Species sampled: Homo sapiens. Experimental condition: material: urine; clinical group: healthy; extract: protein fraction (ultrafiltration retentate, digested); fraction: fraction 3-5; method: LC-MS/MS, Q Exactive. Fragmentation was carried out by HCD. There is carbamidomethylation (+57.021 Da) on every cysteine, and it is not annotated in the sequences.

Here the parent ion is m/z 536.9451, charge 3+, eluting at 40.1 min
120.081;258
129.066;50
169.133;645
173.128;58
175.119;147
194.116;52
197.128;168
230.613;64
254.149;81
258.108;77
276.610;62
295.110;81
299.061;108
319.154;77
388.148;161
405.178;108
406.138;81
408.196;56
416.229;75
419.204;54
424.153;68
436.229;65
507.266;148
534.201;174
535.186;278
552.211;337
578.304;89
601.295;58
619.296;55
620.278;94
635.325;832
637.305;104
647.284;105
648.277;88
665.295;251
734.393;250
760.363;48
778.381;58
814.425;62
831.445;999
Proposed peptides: {"QEFM(+15.99)ILPVGAANFR": 0.99}
Chemical formula: C73H113N19O20S; Monoisotopic mass: 1607.8130 Da; Mass error: +0.3 ppm; Share of listed intensity explained: 89%; Bond coverage: 11 of 13; Protein match: Alpha-enolase (ENO1, P06733); Taxon: Homo sapiens
Annotation:
| m/z | ion |
|---|---|
| 175.119 | y1+ +R |
| 436.229 | y3+ +NF |
| 507.266 | y4+ +A |
| 578.304 | y5+ +A |
| 635.325 | y6+ +G |
| 734.393 | y7+ +V |
| 831.445 | y8+ +P |
| 416.229 | y8++ |
| 258.108 | b2+ +QE |
| 405.178 | b3+ +F |
| 552.211 | b4+ +M(+15.99) |
| 665.295 | b5+ +I |
| 778.381 | b6+ +L |
| 419.204 | y3-NH3+ |
| 814.425 | y8-NH3+ |
| 388.148 | b3-NH3+ |
| 534.201 | b4-H2O+ |
| 535.186 | b4-NH3+ |
| 601.295 | b5-CH4SO+ |
| 647.284 | b5-H2O+ |
| 760.363 | b6-H2O+ |
| 637.305 | a5+ |
| 129.066 | internal GA |
| 169.133 | internal PV-CO |
| 197.128 | internal PV |
| 254.149 | internal PVG |
| 295.110 | internal FM(+15.99) |
| 408.196 | internal FM(+15.99)I |
| 424.153 | internal EFM(+15.99) |
| 120.081 | F immonium |